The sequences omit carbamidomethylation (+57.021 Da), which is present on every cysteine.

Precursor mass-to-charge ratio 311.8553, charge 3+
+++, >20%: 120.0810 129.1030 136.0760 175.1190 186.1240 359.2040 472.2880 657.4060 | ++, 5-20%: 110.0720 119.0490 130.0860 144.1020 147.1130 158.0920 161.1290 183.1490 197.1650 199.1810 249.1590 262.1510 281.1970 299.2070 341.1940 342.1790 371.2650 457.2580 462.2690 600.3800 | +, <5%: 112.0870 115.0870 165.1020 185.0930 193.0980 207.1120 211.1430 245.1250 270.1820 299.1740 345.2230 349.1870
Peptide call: LYGKLPSR [99%]
Chemical formula: C43H72N12O11
Theoretical neutral mass: 932.5444 Da
Precursor error: -0.3 ppm
Matched intensity: 62%
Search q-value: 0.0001
Organism: Neurospora crassa
Fragment annotation: [(112.0870, "immonium R-NH3"), (136.0760, "immonium Y"), (158.0920, "y1-NH3"), (175.1190, "y1"), (183.1490, "int(LP-CO)"), (185.0930, "int(PS)"), (186.1240, "int(GK)"), (211.1430, "int(LP)"), (245.1250, "y2-NH3"), (249.1590, "a2"), (262.1510, "y2"), (299.2070, "int(GKL)"), (341.1940, "y3-H2O"), (342.1790, "y3-NH3"), (349.1870, "int(YGK)"), (359.2040, "y3"), (462.2690, "b4"), (472.2880, "y4"), (600.3800, "y5"), (657.4060, "y6")]

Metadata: Sample: Neurospora crassa. Conditions of this sample: strain: FGSC 2489; genotype: wild type; medium: Vogel's salts, pre-grown on 2% sucrose; treatment: D-galacturonic acid + L-rhamnose; dose: 1 mM each; time: 2 minute. The proteins were cleaved with trypsin. The instrument used was Q Exactive.